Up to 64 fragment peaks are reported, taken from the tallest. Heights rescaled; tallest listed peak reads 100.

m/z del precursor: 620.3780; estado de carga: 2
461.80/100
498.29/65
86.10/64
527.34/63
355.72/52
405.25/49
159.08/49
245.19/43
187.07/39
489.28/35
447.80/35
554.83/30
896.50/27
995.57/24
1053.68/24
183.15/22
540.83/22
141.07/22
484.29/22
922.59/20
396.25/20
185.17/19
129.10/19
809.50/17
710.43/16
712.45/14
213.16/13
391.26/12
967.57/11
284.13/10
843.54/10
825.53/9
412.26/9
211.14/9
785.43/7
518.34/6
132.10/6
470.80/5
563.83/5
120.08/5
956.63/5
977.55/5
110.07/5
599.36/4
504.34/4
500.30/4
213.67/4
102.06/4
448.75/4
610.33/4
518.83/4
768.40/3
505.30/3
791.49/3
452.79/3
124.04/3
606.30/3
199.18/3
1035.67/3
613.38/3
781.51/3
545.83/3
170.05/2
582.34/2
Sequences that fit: {"GEPIGRGTKVIL": 0.99}
Formula: C55H98N16O16 | Mass error: +5.5 ppm | Intensity explained: 55% | Backbone bonds with an ion: 8 of 11 | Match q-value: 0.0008 | Observed mass: 1238.741 Da | Stretches of unproven order: G1-E2, G5-R6, G7-T8
Interpreted peaks:
132.10 y1+ +L
245.19 y2+ +I
843.54 y8+
956.63 y9+ +I
1053.68 y10+ +P
527.34 y10++
187.07 b2+ +GE
284.13 b3+ +P
610.33 b6+ +IGR
768.40 b8+ +GT
896.50 b9+ +K
448.75 b9++
995.57 b10+ +V
498.29 b10++
554.83 b11++ +I
825.53 y8-H2O+
1035.67 y10-H2O+
518.34 y10-H2O++
518.83 y10-NH3++
977.55 b10-H2O+
489.28 b10-H2O++
545.83 b11-H2O++
159.08 a2+
582.34 a6+
967.57 a10+
183.15 int(PI-CO)
185.17 int(VI-CO)
211.14 int(PI)
213.16 int(VI)
86.10 immonium L/I
102.06 immonium E

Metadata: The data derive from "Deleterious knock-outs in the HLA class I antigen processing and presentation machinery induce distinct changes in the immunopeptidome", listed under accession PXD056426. Sample source (organism): Homo sapiens. Experimental condition: strain: HAP1; material: cultured cells; extract: HLA class I immunopeptides (W6/32 immunoprecipitation). Enzyme field: none; sample not digested. Instrument: Q Exactive HF (fragmentation by HCD).